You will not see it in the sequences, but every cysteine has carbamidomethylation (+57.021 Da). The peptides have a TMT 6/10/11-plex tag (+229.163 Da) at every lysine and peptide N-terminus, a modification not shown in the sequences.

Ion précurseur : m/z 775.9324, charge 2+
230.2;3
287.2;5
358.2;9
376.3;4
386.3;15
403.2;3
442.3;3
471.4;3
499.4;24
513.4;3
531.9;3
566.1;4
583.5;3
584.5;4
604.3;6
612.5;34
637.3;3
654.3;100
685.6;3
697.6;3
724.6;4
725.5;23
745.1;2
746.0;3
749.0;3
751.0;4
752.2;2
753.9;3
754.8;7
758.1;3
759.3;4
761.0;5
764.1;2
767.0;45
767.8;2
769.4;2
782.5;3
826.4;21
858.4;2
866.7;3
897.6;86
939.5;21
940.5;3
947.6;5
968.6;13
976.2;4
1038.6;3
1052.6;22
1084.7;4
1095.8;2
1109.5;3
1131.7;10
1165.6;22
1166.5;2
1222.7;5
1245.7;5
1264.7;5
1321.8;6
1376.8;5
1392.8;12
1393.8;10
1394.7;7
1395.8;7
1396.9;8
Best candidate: GVLLLGDAYNMR
Match confidence: high
Alternative assignments: none
Modifications: only the fixed ones
Molecular formula: C66[13C]4H116N17[15N]O19S
Monoisotopic mass: 1549.8489 Da
Precursor mass error: +0.8 ppm
Intensity explained: 76%
Cleavages seen: 11 of 11
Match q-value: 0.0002
Protein's organism: Homo sapiens
Stretches of unproven order: none
Assigned peaks: 654.3 -> y5; 897.6 -> b7; 767.0 -> p-H2O++; 612.5 -> b4; 499.4 -> b3; 725.5 -> b5; 1052.6 -> y9; 1165.6 -> y10; 826.4 -> y7; 939.5 -> y8; 386.3 -> b2; 968.6 -> b8; 1131.7 -> b9; 358.2 -> a2; 287.2 -> b1; 1264.7 -> y11; 1245.7 -> b10; 1376.8 -> b11; 584.5 -> a4; 471.4 -> a3; 637.3 -> y5-NH3; 940.5 -> y8 isotope; 697.6 -> a5; 782.5 -> b6; 403.2 -> y3-NH3; 769.4 -> y6; 1166.5 -> y10 isotope

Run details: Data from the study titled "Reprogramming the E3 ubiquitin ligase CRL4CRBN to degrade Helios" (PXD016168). This sample is of Homo sapiens origin. Experimental condition: run type: fraction series; strain: Jurkat; material: cells; health: T-cell acute lymphoblastic leukemia cell line; time: 4 hours; tmt channels: vehicle (DMSO) x3, ALV1 1 µM, ALV2 1 µM; fraction: 24. The protease here was trypsin. Spectra from Orbitrap Fusion Lumos, fragmentation method CID. MS2 resolution: low (0.5 m/z tolerance).